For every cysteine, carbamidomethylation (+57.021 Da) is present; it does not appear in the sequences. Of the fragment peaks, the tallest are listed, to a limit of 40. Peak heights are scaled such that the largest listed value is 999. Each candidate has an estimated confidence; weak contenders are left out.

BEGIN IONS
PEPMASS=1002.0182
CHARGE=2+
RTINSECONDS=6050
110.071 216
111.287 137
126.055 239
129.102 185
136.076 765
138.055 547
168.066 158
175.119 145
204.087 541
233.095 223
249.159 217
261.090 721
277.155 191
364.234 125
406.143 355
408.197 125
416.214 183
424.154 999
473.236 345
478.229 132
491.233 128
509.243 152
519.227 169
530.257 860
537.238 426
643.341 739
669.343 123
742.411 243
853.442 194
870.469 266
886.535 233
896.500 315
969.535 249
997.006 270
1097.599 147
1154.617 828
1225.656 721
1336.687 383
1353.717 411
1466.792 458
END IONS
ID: EMYIIQAGQVQVLGGPDGK (secure)
Modifications: none
Formula: C88H143N23O28S
Calculated mass: 2002.0194 Da
Precursor error: +1.2 ppm
Explained intensity: 76%
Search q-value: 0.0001
Order taken from the database: E1-M2, P16-K19
Matched peaks: y(1)-18 129.102, Imm-Y 136.076, a(2) 233.095, int. YI-28 249.159, b(2) 261.090, int. YI 277.155, b(3)-18 406.143, int. MYI 408.197, y(4) 416.214, b(3) 424.154, y(5) 473.236, a(4) 509.243, b(4)-18 519.227, y(6) 530.257, b(4) 537.238, y(7) 643.341, y(8) 742.411, y(9)-17 853.442, y(9) 870.469, y(10) 969.535, y(11) 1097.599, y(12) 1154.617, y(13) 1225.656, y(14)-17 1336.687, y(14) 1353.717, y(15) 1466.792

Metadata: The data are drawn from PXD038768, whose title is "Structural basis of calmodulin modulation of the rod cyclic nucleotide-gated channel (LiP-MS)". Material from Bos taurus was analysed. Experimental condition: material: rod outer segment membranes. The peptides result from digestion with trypsin. Note that the data were acquired on Orbitrap Exploris 480 with HCD fragmentation.